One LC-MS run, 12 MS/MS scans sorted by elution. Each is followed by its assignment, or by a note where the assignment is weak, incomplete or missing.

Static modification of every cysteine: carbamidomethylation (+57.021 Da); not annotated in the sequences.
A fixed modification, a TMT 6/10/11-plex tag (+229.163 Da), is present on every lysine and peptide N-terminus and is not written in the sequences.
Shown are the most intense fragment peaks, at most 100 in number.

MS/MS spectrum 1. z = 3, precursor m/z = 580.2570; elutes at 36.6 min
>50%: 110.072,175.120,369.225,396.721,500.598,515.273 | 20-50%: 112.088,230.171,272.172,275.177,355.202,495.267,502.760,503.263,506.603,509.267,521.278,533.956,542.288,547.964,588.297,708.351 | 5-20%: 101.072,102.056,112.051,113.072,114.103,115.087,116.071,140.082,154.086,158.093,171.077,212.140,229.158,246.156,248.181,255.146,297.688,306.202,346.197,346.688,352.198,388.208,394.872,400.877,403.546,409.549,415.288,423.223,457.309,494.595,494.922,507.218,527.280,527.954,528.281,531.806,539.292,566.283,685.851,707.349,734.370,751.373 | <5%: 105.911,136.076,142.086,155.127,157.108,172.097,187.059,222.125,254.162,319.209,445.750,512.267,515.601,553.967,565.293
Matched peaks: H immonium at 110.072; R-NH3 immonium at 112.088; y1-H2O at 157.108; y1-NH3 at 158.093; y1 at 175.120; b2 2+ at 229.158; cleaved tag at 230.171; y2-H2O at 254.162; y2-NH3 at 255.146; y2 at 272.172; b3 2+ at 297.688; b4-H2O 2+ at 346.197; b4-NH3 2+ at 346.688; y3-NH3 at 352.198; b4 2+ at 355.202; y3 at 369.225; b5-H3PO4 2+ at 396.721; b2 at 457.309; b7-H3PO4 2+ at 502.760; y5-H3PO4 at 539.292; y7-H3PO4 at 751.373
Best candidate: ARHDT(+79.97)PDTS(+79.97)PPR
Match probability: 0.85
Lower-ranked matches: ARHDT(+79.97)PDT(+79.97)SPPR, probability 0.10
Localization is not certain.
Elemental formula: C63[13C]4H110N21[15N]O28P2
Organism: Mus musculus

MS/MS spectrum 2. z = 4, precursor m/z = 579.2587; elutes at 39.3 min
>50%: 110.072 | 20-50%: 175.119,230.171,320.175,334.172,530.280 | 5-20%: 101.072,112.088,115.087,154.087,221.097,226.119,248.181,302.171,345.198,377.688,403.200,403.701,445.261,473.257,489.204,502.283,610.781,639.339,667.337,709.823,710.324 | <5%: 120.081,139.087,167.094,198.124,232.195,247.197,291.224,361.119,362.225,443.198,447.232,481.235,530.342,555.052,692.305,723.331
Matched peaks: Q immonium at 101.072; H immonium at 110.072; R-NH3 immonium at 112.088; F immonium at 120.081; y1 at 175.119; internal-PQ-CO at 198.124; internal-PQ at 226.119; cleaved tag at 230.171; y5 2+ at 302.171; b4 2+ at 334.172; b1 at 345.198; y7 2+ at 403.200; a2 at 445.261; y4 at 447.232; b2 at 473.257; b7-H3PO4 2+ at 481.235; a3 at 502.283; b3 at 530.280; a4 at 639.339; b4 at 667.337
Best candidate: DQGHS(+79.97)PQTSFDSDRGSQR
Match probability: 0.55
Lower-ranked matches: DQGHSPQTS(+79.97)FDSDRGSQR, probability 0.25; DQGHSPQT(+79.97)SFDSDRGSQR, probability 0.15
Localization is not certain.
Organism: Mus musculus

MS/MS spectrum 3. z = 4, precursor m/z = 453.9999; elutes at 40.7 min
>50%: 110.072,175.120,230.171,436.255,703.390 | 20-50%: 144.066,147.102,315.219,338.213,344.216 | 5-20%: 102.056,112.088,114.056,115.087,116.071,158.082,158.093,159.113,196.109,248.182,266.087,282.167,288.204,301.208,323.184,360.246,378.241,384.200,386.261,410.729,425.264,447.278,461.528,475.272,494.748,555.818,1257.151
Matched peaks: R-NH3 immonium at 112.088; y1-NH3 at 158.093; y1 at 175.120; cleaved tag at 230.171; b1 at 301.208; y3 2+ at 315.219; a2 at 360.246; y5-H3PO4 2+ at 378.241; a3 at 447.278; b3 at 475.272; b5 at 703.390
Best candidate: ASSLDTRGS(+79.97)PKR
Match probability: 0.95
Elemental formula: C67[13C]8H132N21[15N]2O26P
Organism: Mus musculus

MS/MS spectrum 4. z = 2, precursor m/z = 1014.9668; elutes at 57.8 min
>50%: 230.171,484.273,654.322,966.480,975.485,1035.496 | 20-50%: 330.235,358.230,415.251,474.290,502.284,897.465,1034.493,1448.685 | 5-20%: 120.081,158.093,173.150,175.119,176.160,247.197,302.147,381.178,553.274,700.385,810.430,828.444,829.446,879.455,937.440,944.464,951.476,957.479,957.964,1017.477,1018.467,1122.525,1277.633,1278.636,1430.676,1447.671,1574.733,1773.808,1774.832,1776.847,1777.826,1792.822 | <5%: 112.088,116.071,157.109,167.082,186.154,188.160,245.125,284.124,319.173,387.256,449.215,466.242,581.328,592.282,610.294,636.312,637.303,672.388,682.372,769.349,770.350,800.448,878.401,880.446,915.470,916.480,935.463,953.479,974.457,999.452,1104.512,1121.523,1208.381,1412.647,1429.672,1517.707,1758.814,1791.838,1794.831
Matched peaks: R-NH3 immonium at 112.088; F immonium at 120.081; y1-H2O at 157.109; y1-NH3 at 158.093; y1 at 175.119; cleaved tag at 230.171; y2-NH3 at 245.125; internal-PAD at 284.124; y3-NH3 at 302.147; y3 at 319.173; a1 at 330.235; b1 at 358.230; internal-PPAD at 381.178; a2 at 387.256; b2 at 415.251; y4-NH3 at 449.215; y4 at 466.242; a3 at 474.290; b3-H2O at 484.273; b3 at 502.284; y5 at 553.274; b4-H2O at 581.328; y6-H2O at 636.312; y6 at 654.322; a5 at 672.388; b5-H2O at 682.372; b5 at 700.385; y7 at 769.349; a6 at 800.448; b6-H2O at 810.430; b6 at 828.444; b6 isotope at 829.446; b7-H3PO4 at 897.465; y9 at 937.440; y10 at 1034.493; b11-H3PO4 at 1277.633; b11-H3PO4 isotope at 1278.636; y14-H3PO4 at 1429.672
Best candidate: QGSPTQS(+79.97)PPADTSFGSR
Match probability: 0.95
Elemental formula: C79[13C]4H131N23[15N]O33P
Organism: Mus musculus

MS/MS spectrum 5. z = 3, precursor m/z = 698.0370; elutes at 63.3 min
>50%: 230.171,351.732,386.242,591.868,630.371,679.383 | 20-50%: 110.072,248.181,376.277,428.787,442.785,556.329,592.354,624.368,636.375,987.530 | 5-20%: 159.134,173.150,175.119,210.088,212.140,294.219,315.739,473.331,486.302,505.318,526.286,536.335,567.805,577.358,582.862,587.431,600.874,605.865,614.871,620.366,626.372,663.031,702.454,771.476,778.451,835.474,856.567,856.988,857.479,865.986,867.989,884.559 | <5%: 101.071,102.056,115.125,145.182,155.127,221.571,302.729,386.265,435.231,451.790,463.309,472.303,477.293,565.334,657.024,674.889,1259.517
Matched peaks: E immonium at 102.056; y1 at 175.119; cleaved tag at 230.171; b5 2+ at 386.242; b6 2+ at 442.785; b7-H3PO4 2+ at 477.293; b7 2+ at 526.286; y6-NH3 at 624.368; b5 at 771.476; a6 at 856.567; b6 at 884.559
Best candidate: RVTNAIS(+79.97)PESSPGVGRR
Match probability: 0.45
Lower-ranked matches: RVTNAISPESS(+79.97)PGVGRR, probability 0.25; RVTNAISPES(+79.97)SPGVGRR, probability 0.15
Localization is not certain.
Organism: Mus musculus

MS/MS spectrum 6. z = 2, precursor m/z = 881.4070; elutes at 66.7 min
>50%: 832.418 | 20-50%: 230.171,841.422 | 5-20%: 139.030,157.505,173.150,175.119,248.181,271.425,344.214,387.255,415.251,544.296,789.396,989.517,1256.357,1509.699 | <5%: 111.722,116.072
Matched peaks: y1 at 175.119; cleaved tag at 230.171; b1 at 344.214; a2 at 387.255; b2 at 415.251; b3 at 544.296; b6 at 789.396; p-H3PO4 2+ at 832.418; b8 at 989.517
Best candidate: NAEGSTVTCTGS(+79.97)IR
Match probability: 0.40
Lower-ranked matches: NAEGSTVTCT(+79.97)GSIR, probability 0.35; NAEGSTVT(+79.97)CTGSIR, probability 0.10
Localization is not certain.
Organism: Mus musculus

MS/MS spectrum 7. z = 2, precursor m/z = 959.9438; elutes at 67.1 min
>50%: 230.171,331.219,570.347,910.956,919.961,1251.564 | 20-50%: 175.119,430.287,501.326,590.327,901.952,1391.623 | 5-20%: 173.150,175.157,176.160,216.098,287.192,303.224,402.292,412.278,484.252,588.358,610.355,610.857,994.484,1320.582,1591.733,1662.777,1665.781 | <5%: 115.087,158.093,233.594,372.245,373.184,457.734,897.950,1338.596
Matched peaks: y1-NH3 at 158.093; y1 at 175.119; internal-SQ at 216.098; cleaved tag at 230.171; a1 at 303.224; b1 at 331.219; y3-NH3 at 373.184; a2 at 402.292; b2-H2O at 412.278; b2 at 430.287; b3 at 501.326; b4-H3PO4 at 570.347; y5 at 590.327; p-H3PO4 2+ at 910.956; y9 at 994.484; y11 at 1251.564; y12-H3PO4 at 1320.582; y13-H3PO4 at 1391.623
Best candidate: TVAS(+79.97)PCSSTESLSQR
Match probability: 0.95
Elemental formula: C71[13C]4H129N21[15N]O32PS
Organism: Mus musculus

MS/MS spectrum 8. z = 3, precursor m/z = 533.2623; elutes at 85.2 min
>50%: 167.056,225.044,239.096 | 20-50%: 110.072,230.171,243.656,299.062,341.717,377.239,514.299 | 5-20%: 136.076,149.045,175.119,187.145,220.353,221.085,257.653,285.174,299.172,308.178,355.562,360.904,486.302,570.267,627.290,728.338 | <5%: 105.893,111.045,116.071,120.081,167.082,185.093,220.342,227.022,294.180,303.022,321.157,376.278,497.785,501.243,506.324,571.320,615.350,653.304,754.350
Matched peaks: H immonium at 110.072; F immonium at 120.081; Y immonium at 136.076; y1 at 175.119; cleaved tag at 230.171; b2 2+ at 257.653; b3-H2O 2+ at 299.172; b3 2+ at 308.178; y2-NH3 at 321.157; b1 at 377.239; a2 at 486.302; y3 at 501.243; b2 at 514.299; y4-H3PO4 at 570.267; b3 at 615.350
Best candidate: FHTITTS(+79.97)YYR
Match probability: 0.70
Lower-ranked matches: FHTIT(+79.97)TSYYR, probability 0.15; FHTITT(+79.97)SYYR, probability 0.10
Localization is not certain.
Organism: Mus musculus

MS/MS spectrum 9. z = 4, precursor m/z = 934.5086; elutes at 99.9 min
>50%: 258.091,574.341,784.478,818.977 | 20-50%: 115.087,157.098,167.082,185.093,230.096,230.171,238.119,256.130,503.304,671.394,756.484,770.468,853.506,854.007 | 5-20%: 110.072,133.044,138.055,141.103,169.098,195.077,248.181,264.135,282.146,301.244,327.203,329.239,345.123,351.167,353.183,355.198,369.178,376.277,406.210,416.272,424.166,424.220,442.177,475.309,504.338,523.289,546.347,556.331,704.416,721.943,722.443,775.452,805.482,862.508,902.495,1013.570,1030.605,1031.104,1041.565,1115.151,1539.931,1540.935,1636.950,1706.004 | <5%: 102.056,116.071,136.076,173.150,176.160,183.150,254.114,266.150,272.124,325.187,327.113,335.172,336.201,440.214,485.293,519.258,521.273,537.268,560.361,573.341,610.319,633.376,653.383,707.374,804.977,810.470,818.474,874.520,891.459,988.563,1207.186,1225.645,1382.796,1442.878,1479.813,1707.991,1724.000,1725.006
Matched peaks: E immonium at 102.056; C(cam) immonium at 133.044; cleaved tag at 230.171; internal-SAP-H2O at 238.119; internal-SPS-H2O at 254.114; internal-SAP at 256.130; internal-PSP-H2O at 264.135; internal-PAP at 266.150; internal-SPS at 272.124; internal-PSP at 282.146; a1 at 301.244; internal-CPS-H2O at 327.113; b1 at 329.239; internal-CPS at 345.123; internal-PSPA at 353.183; internal-PSAV at 355.198; internal-PSPS at 369.178; y1 at 376.277; b2 at 416.272; internal-PAPSA at 424.220; internal-PCPS at 442.177; a3 at 475.309; b3-H2O at 485.293; b3 at 503.304; y2 at 504.338; internal-PAPSAV at 523.289; internal-PSPSPA at 537.268; a4 at 546.347; b4-H2O at 556.331; b4 at 574.341; y3 at 633.376; b5-H2O at 653.383; b5 at 671.394; y4 at 704.416; y9 2+ at 721.943; y9 2+ isotope at 722.443; a6 at 756.484; y10 2+ at 770.468; y5 at 775.452; b6 at 784.478; y11-H3PO4 2+ at 804.977; y12-H3PO4 2+ at 853.506; y12-H3PO4 2+ isotope at 854.007; y6 at 874.520; y12 2+ at 902.495; y7 at 988.563; a8 at 1013.570; y16-H3PO4 2+ at 1030.605; y16-H3PO4 2+ isotope at 1031.104; b8 at 1041.565; b10 at 1225.645; y9 at 1442.878; y10 at 1539.931; y10 isotope at 1540.935; y12-H3PO4 at 1706.004
Best candidate: VSSAPIPCPSPSPAPSAVPS(+79.97)PPKNVAAEQK
Match probability: 0.98
Elemental formula: C154[13C]12H272N38[15N]3O51PS
Organism: Mus musculus

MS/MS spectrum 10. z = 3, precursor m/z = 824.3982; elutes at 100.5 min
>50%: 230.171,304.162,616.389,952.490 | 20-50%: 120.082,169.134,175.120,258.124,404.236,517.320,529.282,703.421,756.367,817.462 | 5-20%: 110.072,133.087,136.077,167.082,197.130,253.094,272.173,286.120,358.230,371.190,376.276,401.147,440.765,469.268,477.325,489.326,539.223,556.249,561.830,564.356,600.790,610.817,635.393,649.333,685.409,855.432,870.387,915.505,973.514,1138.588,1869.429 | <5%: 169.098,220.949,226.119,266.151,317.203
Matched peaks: H immonium at 110.072; F immonium at 120.082; internal-VP-CO at 169.134; y1 at 175.120; internal-VP at 197.130; cleaved tag at 230.171; internal-HD at 253.094; y2 at 304.162; b1 at 317.203; b2 at 404.236; a3 at 489.326; b3 at 517.320; y4-NH3 at 539.223; y4 at 556.249; b4 at 616.389; internal-PVSLHD at 649.333; b5-H2O at 685.409; b5 at 703.421; y6 at 756.367; b6 at 817.462; y7 at 855.432; y8 at 952.490; b8-H3PO4 at 973.514; y10 at 1138.588
Best candidate: SSIVSNSS(+79.97)FDSVPVSLHDER
Match probability: 0.55
Lower-ranked matches: SSIVSNS(+79.97)SFDSVPVSLHDER, probability 0.40
Localization is not certain.
Organism: Mus musculus

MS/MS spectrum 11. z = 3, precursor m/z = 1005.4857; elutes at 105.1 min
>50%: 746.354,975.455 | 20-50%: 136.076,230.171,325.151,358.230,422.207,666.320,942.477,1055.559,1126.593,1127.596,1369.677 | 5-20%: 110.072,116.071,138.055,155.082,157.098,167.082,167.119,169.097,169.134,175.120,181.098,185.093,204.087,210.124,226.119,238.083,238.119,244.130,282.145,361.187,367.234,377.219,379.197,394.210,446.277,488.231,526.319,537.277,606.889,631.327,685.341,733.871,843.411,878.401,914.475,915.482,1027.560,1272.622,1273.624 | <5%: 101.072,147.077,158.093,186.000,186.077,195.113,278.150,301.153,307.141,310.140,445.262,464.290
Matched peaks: internal-PS-CO at 157.098; y1-NH3 at 158.093; internal-PS-H2O at 167.082; internal-PP-CO at 167.119; internal-AP at 169.097; y1 at 175.120; internal-PS at 185.093; internal-PP at 195.113; cleaved tag at 230.171; internal-PPS at 282.145; internal-PPD at 310.140; y6-NH3 2+ at 325.151; b2 at 358.230; internal-PPPS at 379.197; b3 at 445.262; y9 2+ at 488.231; y5 at 537.277; b5 at 631.327; y6 at 666.320; y13 2+ at 685.341; y14 2+ at 733.871; b6 at 746.354; b7 at 843.411; y8 at 878.401; a8 at 914.475; a8 isotope at 915.482; b8 at 942.477; y9 at 975.455; a9 at 1027.560; b9 at 1055.559; b10 at 1126.593; b10 isotope at 1127.596; y12 at 1272.622; y13 at 1369.677
Best candidate: AGSGEDPVLAPSGT(+79.97)PPPSIPPDETFGGR
Match probability: 0.70
Lower-ranked matches: AGSGEDPVLAPS(+79.97)GTPPPSIPPDETFGGR, probability 0.25
Localization is not certain.
Organism: Mus musculus

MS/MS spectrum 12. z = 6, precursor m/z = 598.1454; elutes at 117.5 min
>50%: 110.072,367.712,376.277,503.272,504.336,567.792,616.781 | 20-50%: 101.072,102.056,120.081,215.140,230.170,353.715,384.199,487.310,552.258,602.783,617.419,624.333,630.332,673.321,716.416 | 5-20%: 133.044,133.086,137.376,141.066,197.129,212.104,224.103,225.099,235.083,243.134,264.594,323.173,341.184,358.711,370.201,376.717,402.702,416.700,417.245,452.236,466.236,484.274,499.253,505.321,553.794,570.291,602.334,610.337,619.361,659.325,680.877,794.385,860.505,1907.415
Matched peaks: Q immonium at 101.072; E immonium at 102.056; H immonium at 110.072; internal-EI-CO at 215.140; internal-HS at 225.099; cleaved tag at 230.170; internal-EI at 243.134; b5-H3PO4 2+ at 367.712; y1 at 376.277; b5 2+ at 416.700; b6-H3PO4 2+ at 417.245; b6 2+ at 466.236; b3-H3PO4 at 484.274; y2-NH3 at 487.310; b8-H3PO4 2+ at 503.272; y2 at 504.336; b8 2+ at 552.258; b9-H3PO4 2+ at 567.792; b9 2+ at 616.781; y3 at 617.419; b10-H3PO4 2+ at 624.333; b10 2+ at 673.321; b11-H3PO4 2+ at 680.877; b12 2+ at 794.385; y5 at 860.505
Best candidate: QGS(+79.97)LHVGDEILEINGTNVTNHSVDQLQK
Match probability: 0.90
Elemental formula: C144[13C]8H250N41[15N]2O54P
Organism: Mus musculus

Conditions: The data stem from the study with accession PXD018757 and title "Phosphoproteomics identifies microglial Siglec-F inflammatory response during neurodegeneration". Sample source (organism): Mus musculus. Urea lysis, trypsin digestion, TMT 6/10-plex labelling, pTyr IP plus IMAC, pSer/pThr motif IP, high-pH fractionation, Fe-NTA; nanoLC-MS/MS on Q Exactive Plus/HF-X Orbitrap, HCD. Sample conditions: method: TMT labelled, phosphopeptide enrichment, LC-MS/MS. Peptides were generated by digestion with trypsin. The technique used to fragment the peptides was HCD.